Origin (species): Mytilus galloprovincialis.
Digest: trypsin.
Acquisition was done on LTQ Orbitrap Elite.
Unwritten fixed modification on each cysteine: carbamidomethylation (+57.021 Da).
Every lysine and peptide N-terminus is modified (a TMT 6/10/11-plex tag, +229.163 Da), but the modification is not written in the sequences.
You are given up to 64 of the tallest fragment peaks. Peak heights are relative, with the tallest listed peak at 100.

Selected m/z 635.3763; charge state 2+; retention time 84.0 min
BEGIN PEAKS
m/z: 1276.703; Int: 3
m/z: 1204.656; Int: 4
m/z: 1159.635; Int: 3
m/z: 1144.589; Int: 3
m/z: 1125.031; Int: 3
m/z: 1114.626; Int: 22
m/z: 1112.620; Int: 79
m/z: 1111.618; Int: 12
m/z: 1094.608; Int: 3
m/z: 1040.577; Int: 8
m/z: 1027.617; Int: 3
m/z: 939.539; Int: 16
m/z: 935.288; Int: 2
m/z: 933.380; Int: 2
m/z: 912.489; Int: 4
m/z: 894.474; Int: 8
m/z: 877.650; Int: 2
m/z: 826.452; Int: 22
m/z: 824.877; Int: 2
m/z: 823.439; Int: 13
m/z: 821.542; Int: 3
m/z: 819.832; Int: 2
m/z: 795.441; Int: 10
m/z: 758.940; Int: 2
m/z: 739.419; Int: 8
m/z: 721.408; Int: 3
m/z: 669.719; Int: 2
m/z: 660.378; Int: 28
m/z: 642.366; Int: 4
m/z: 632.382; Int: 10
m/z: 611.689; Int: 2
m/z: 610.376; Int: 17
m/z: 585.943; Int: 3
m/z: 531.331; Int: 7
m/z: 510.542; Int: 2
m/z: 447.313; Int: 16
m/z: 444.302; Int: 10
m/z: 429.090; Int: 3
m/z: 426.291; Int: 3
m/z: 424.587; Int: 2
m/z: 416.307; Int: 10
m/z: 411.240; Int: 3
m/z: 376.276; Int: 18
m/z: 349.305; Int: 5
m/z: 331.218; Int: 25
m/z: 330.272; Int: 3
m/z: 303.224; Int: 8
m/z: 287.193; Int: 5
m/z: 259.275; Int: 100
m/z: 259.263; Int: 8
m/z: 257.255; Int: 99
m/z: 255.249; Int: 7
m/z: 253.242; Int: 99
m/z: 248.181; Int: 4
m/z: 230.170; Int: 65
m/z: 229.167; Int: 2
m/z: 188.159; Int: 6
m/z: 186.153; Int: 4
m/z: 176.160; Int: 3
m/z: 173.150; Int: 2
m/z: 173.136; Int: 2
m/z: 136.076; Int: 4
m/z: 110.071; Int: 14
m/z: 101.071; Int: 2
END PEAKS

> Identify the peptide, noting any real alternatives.
TISEYAK - very high, 99%

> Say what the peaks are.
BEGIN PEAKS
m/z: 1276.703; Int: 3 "n/a"
m/z: 1204.656; Int: 4 "n/a"
m/z: 1159.635; Int: 3 "n/a"
m/z: 1144.589; Int: 3 "n/a"
m/z: 1125.031; Int: 3 "n/a"
m/z: 1114.626; Int: 22 "n/a"
m/z: 1112.620; Int: 79 "n/a"
m/z: 1111.618; Int: 12 "n/a"
m/z: 1094.608; Int: 3 "n/a"
m/z: 1040.577; Int: 8 "n/a"
m/z: 1027.617; Int: 3 "n/a"
m/z: 939.539; Int: 16 "y6"
m/z: 935.288; Int: 2 "n/a"
m/z: 933.380; Int: 2 "n/a"
m/z: 912.489; Int: 4 "n/a"
m/z: 894.474; Int: 8 "b6"
m/z: 877.650; Int: 2 "n/a"
m/z: 826.452; Int: 22 "y5"
m/z: 824.877; Int: 2 "n/a"
m/z: 823.439; Int: 13 "b5"
m/z: 821.542; Int: 3 "n/a"
m/z: 819.832; Int: 2 "n/a"
m/z: 795.441; Int: 10 "a5"
m/z: 758.940; Int: 2 "n/a"
m/z: 739.419; Int: 8 "y4"
m/z: 721.408; Int: 3 "y4-H2O"
m/z: 669.719; Int: 2 "n/a"
m/z: 660.378; Int: 28 "b4"
m/z: 642.366; Int: 4 "b4-H2O"
m/z: 632.382; Int: 10 "a4"
m/z: 611.689; Int: 2 "n/a"
m/z: 610.376; Int: 17 "y3"
m/z: 585.943; Int: 3 "n/a"
m/z: 531.331; Int: 7 "b3"
m/z: 510.542; Int: 2 "n/a"
m/z: 447.313; Int: 16 "y2"
m/z: 444.302; Int: 10 "b2"
m/z: 429.090; Int: 3 "n/a"
m/z: 426.291; Int: 3 "b2-H2O"
m/z: 424.587; Int: 2 "n/a"
m/z: 416.307; Int: 10 "a2"
m/z: 411.240; Int: 3 "n/a"
m/z: 376.276; Int: 18 "y1"
m/z: 349.305; Int: 5 "n/a"
m/z: 331.218; Int: 25 "b1"
m/z: 330.272; Int: 3 "n/a"
m/z: 303.224; Int: 8 "a1"
m/z: 287.193; Int: 5 "n/a"
m/z: 259.275; Int: 100 "n/a"
m/z: 259.263; Int: 8 "n/a"
m/z: 257.255; Int: 99 "n/a"
m/z: 255.249; Int: 7 "n/a"
m/z: 253.242; Int: 99 "n/a"
m/z: 248.181; Int: 4 "n/a"
m/z: 230.170; Int: 65 "tag ion"
m/z: 229.167; Int: 2 "n/a"
m/z: 188.159; Int: 6 "n/a"
m/z: 186.153; Int: 4 "n/a"
m/z: 176.160; Int: 3 "n/a"
m/z: 173.150; Int: 2 "n/a"
m/z: 173.136; Int: 2 "n/a"
m/z: 136.076; Int: 4 "immonium Y"
m/z: 110.071; Int: 14 "n/a"
m/z: 101.071; Int: 2 "n/a"
END PEAKS

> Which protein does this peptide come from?
Alpha-1,4 glucan phosphorylase (MGAL_10B047227, A0A8B6CW94), residues 818 to 824.

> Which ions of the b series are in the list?
b1, b2, b3, b4, b5 and b6.

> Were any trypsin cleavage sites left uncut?
Missed cleavages: none.